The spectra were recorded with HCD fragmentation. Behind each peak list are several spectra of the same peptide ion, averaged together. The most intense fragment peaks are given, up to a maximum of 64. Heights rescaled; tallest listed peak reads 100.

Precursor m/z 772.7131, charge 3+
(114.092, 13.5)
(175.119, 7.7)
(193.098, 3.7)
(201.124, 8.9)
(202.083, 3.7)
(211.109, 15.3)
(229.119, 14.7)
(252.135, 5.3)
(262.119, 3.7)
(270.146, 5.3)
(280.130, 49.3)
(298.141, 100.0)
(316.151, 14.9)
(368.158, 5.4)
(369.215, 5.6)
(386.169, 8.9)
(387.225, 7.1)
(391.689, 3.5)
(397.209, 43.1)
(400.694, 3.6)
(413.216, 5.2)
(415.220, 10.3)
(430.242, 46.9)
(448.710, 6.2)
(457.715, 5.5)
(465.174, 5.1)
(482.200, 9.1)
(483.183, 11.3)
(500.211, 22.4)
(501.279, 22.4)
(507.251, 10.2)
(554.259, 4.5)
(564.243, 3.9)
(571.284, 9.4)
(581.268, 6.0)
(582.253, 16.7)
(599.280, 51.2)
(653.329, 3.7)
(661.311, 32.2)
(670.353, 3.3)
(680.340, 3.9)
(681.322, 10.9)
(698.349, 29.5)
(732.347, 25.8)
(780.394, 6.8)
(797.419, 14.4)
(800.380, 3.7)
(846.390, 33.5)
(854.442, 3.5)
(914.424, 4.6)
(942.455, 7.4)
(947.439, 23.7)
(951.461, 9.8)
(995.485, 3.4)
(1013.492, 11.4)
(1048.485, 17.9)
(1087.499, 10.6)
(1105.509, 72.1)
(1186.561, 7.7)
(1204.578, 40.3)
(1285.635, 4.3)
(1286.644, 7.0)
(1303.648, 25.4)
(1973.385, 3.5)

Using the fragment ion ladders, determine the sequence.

The precursor m/z of 772.7131 at charge 3+ translates to a neutral mass of 2315.117 Da.

y series from the C-terminal end, starting value H2O + H+ (19.018):
y1 175.119: +156.101 = R
y ion 430.242: +255.123 = a gap, not read here
y ion 501.279: +71.037 = A
y ion 661.311: +160.032 = a mass that would fit C + G
y ion 732.347: +71.036 = A
y ion 846.390: +114.043 = N
y ion 947.439: +101.049 = T
y ion 1048.485: +101.046 = T
y ion 1105.509: +57.024 = G
y ion 1204.578: +99.069 = V
y ion 1303.648: +99.070 = V
Remainder from the last y ion to MH+: 1012.48 = a gap, not read here

b-ion series, N-terminus onward, starting at 1.007 (a proton):
b2 229.119: +228.112 = a mass that would fit D + L/I, or E + V, or M + P
b3 316.151: +87.032 = S
b4 415.220: +99.069 = V
b ion 800.380: +385.160 = a gap, not read here
b ion 914.424: +114.044 = N
b ion 1013.492: +99.068 = V

Reading, N- to C-terminus: [228.112 Da]SV[385.160 Da]NVVVGTTNA[160.032 Da]A[255.123 Da]R (unresolved stretches are given as masses).

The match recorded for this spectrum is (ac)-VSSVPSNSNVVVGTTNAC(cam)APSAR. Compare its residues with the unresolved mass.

228.112 Da is (ac)-VS, whose residues add up to 228.111.
385.160 Da is PSNS, whose residues add up to 385.160.
160.032 Da is C(cam), whose residues add up to 160.031.
255.123 Da is PSA, whose residues add up to 255.122.
Peptide mass: 2315.118 Da (calculated).

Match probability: 99%
Peak labels:
y1 +R: 175.119
y4 +PSA: 430.242
y5 +A: 501.279
y6 +C(cam): 661.311
y7 +A: 732.347
y8 +N: 846.390
y9 +T: 947.439
y10 +T: 1048.485
y11 +G: 1105.509
y12 +V: 1204.578
y13 +V: 1303.648
y19(2+): 951.461
b2 +(ac)-VS: 229.119
b3 +S: 316.151
b4 +V: 415.220
b8: 800.380
b9 +N: 914.424
b10 +V: 1013.492
y4-17: 413.216
y11-18: 1087.499
y12-18: 1186.561
y13-18: 1285.635
y19-18(2+): 942.455
b2-18: 211.109
b3-18: 298.141
b4-18: 397.209
b10-18: 995.485
a1: 114.092
a2: 201.124
a4: 387.225
int SN: 202.083
int PSNS: 386.169
int PSNSN: 500.211
int PSNSNV: 599.280